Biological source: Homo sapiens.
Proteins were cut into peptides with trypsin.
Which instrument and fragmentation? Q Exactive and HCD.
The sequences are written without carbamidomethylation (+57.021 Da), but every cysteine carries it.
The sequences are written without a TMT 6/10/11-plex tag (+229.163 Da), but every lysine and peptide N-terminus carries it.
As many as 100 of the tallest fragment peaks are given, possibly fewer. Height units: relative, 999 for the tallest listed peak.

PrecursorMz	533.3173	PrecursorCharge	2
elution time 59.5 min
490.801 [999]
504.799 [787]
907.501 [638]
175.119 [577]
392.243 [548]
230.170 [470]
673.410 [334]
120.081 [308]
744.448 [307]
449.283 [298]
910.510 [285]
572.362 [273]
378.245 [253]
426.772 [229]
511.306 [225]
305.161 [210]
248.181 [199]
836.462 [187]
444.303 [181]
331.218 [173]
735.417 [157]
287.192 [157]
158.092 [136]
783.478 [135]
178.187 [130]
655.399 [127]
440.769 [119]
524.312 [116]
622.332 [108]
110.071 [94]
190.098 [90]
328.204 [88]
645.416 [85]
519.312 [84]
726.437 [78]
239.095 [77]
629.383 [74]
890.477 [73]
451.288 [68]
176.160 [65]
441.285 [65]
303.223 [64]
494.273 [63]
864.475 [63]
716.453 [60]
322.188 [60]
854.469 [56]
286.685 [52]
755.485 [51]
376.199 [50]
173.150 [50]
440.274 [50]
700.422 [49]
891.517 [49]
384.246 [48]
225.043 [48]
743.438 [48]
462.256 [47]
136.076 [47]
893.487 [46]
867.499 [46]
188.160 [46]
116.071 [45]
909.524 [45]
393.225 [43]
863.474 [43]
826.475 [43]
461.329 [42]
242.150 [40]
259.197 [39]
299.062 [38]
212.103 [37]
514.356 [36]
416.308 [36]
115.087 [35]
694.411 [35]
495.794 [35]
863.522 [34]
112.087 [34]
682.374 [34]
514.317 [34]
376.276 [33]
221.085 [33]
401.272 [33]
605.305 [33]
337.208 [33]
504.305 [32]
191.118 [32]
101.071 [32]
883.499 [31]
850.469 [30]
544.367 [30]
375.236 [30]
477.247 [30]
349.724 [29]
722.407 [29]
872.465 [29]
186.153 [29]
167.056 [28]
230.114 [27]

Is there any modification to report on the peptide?
No reportable modification.

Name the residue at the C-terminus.
Arginine, symbol R.

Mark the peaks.
y1 +R	175.12
y2 +F	322.19
y3 +A	393.23
y4 +T	494.27
y5 +Q	622.33
y6 +I	735.42
b1 +T	331.22
b2 +I	444.30
b3 +Q	572.36
b4 +T	673.41
b5 +A	744.45
b6 +F	891.52
y1-NH3	158.09
y2-NH3	305.16
y3-NH3	376.20
y4-NH3	477.25
y5-NH3	605.31
b4-H2O	655.40
b5-H2O	726.44
a1	303.22
a2	416.31
a3	544.37
a4	645.42
a5	716.45
a6	863.52
p-H2O^2	524.31
Q immonium	101.07
R-NH3 immonium	112.09
F immonium	120.08
whole tag	230.17

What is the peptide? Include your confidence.
1. TIQTAFR [0.99]

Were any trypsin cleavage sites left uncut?
None present.

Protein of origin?
IQ motif and SEC7 domain-containing protein 2 (IQSEC2, Q5JU85), residues 353 to 359; number of other genes with the same peptide: 2.

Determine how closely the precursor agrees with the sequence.
Error in ppm: +1.8 (calculated m/z 533.3163).